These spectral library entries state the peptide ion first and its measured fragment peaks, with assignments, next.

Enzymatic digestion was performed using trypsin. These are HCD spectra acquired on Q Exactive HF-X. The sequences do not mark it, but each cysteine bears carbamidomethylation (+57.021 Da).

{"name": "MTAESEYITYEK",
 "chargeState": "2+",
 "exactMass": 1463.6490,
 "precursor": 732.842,
 "mass_to_charge": [101.07, 104.05, 110.07, 129.10, 130.09, 136.08, 145.10, 147.11, 160.08, 173.09, 201.09, 201.13, 205.10, 213.16, 214.12, 215.09, 233.10, 260.20, 276.16, 286.13, 302.10, 302.14, 304.14, 361.16, 401.17, 403.17, 433.18, 439.22, 474.25, 514.26, 540.27, 653.36, 669.33, 714.41, 816.43, 945.47, 1032.50, 1161.55, 1232.58, 1333.64],
 "h": [144, 705, 162, 275, 130, 264, 195, 328, 999, 381, 280, 159, 962, 124, 130, 684, 767, 149, 172, 701, 179, 161, 153, 417, 471, 161, 129, 333, 262, 223, 806, 263, 247, 118, 387, 225, 865, 480, 842, 299],
 "assignment": ["", "imm M", "", "y1-H2O", "y1-NH3", "imm Y", "int. TA-CO", "y1", "", "int. TA", "int. AE", "", "a2", "", "", "b2-H2O", "b2", "", "y2", "b3-H2O", "", "int. TAE", "b3", "", "", "", "b4", "y3", "", "", "y4", "y5", "", "", "y6", "y7", "y8", "y9", "y10", "y11"]}
Confidence: 0.99